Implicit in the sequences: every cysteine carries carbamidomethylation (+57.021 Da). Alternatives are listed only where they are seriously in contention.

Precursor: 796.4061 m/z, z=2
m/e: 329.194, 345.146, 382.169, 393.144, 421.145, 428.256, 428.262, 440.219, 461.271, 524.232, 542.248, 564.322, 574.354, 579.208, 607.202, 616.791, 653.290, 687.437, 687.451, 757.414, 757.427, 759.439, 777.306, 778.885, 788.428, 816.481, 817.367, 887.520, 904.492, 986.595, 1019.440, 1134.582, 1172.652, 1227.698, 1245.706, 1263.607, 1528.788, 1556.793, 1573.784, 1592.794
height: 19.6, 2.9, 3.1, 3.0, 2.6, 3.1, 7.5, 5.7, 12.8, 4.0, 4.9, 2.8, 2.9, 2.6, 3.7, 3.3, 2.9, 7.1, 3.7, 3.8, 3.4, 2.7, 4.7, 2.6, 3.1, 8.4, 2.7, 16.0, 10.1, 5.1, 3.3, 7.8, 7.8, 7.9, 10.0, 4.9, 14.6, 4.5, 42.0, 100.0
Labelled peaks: y3 (329.194) | y4 (428.262) | y7 (757.414) | y8 (904.492) | y10 (1134.582) | b3 (345.146) | b11 (1263.607) | b4-18 (440.219) | b5-17 (542.248) | b7-18 (817.367)
Top hit: QDTLTEFDTLVPGR (prob. 90%)
Monoisotopic mass: 1590.7890 Da; Precursor mass error: +5.5 ppm; Explained intensity: 19%; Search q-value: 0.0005; Observed mass: 1590.798 Da

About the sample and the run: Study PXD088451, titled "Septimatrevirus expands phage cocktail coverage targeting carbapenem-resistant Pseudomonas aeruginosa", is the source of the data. The enzyme used for digestion was trypsin. Instrument for these spectra: timsTOF HT.